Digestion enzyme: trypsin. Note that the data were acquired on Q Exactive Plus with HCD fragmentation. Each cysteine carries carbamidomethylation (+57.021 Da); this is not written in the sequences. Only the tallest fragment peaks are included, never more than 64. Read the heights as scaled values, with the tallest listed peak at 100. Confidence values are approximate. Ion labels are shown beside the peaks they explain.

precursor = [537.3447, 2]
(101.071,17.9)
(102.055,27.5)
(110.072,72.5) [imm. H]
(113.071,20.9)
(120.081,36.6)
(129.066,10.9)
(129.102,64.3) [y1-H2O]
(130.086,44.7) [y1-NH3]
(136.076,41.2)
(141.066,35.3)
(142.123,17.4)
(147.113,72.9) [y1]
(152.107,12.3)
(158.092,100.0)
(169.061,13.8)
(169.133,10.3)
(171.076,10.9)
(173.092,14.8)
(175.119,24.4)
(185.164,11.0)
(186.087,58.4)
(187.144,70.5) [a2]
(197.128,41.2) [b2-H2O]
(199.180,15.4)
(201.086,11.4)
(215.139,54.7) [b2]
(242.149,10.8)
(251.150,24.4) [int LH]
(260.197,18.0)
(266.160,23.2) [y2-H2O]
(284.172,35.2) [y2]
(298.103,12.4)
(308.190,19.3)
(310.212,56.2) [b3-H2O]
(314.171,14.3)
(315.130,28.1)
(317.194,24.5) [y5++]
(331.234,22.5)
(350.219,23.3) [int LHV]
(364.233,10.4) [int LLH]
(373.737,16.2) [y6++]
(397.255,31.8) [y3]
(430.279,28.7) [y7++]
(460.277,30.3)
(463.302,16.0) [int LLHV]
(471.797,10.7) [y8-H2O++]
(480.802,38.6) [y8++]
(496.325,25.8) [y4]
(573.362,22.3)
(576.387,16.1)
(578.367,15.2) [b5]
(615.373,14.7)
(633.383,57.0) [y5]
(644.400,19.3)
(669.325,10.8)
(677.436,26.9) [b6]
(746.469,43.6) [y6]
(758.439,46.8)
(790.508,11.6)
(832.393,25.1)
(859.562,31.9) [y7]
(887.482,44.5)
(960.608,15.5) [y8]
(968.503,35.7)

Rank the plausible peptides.
LTLLHVLHK [99%]
Likely also present: NAENAIEALK, charge 2, m/z 536.79; its peaks: b2 186.087, y2 260.197, b3 315.130, y3 331.234, y4 460.277, y5 573.362, y6 644.400, y7 758.439, y8 887.482